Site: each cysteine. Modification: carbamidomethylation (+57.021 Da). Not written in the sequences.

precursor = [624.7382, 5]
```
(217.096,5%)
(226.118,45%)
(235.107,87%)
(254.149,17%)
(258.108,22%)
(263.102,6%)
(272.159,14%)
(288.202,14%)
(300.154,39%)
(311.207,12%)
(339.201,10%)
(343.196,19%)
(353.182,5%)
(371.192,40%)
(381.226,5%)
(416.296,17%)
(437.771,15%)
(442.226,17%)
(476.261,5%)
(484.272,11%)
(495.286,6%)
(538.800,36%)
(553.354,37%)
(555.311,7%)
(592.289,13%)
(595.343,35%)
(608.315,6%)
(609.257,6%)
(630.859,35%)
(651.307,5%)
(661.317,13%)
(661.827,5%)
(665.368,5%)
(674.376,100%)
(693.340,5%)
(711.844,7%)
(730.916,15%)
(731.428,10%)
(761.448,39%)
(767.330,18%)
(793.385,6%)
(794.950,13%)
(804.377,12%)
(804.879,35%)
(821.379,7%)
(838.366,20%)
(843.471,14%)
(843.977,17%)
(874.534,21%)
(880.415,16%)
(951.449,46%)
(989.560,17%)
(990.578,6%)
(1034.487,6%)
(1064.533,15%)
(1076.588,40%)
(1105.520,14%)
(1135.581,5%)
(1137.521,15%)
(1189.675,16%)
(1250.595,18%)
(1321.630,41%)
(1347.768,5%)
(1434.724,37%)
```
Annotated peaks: 674.376: y12²⁺, 226.118: int(PGA), 1321.630: b14, 1076.588: y9, 371.192: b4, 300.154: b3, 761.448: y6, 553.354: y4, 1434.724: b15, 538.800: y9²⁺, 595.343: y10²⁺, 630.859: y11²⁺, 258.108: int(ADA), 874.534: y7, 343.196: a4, 416.296: y3, 989.560: y8, 843.977: y16²⁺ isotope, 1189.675: y10, 437.771: y7²⁺, 730.916: y13²⁺, 272.159: a3, 288.202: y2, 843.471: y16²⁺, 661.317: b14²⁺, 794.950: y15²⁺, 484.272: b5, 339.201: int(LPGA), 555.311: b6, 495.286: y8²⁺, 665.368: y12-H2O²⁺, 353.182: b4-H2O, 381.226: y6²⁺
Possible peptides:
- IADALASAAGHLDDLPGALSALSDLHAHKLR: 99%
Modified residues: none
Calculated monoisotopic mass: 3118.6523 Da
Precursor mass error: +0.7 ppm
Share of listed intensity explained: 64%
Backbone bonds with an ion: 18 of 30
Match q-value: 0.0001
Order not shown by the fragments: I1-D3, S7-D14, G17-A18, H26-A27, L30-R31

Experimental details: The digest was prepared with trypsin. Analysis was carried out on Q Exactive Plus.